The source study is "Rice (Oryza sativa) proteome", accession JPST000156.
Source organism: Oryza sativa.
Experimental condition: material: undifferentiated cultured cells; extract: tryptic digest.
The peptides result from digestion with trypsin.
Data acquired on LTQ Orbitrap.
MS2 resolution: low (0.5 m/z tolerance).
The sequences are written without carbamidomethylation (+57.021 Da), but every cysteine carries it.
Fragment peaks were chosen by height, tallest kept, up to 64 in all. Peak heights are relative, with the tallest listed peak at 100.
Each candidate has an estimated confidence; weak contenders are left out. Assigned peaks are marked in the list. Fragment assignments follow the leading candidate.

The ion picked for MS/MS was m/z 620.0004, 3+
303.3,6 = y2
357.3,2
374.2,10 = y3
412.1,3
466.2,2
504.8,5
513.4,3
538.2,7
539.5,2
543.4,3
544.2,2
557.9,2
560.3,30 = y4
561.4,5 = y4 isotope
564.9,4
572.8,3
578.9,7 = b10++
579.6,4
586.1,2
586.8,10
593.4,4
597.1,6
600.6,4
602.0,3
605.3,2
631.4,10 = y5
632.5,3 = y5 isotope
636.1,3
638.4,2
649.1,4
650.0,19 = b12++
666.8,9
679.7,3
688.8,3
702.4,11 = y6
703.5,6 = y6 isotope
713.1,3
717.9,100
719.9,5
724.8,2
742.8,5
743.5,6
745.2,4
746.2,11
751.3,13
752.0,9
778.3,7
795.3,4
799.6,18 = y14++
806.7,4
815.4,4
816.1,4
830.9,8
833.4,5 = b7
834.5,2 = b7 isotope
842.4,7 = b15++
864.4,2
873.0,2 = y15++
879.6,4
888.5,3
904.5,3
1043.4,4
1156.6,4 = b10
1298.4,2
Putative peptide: IFDEEKAPLLAAWAQR
Confidence: confident, 99%
Other contenders: none
Calculated mass: 1856.9785 Da | Taxon: Oryza sativa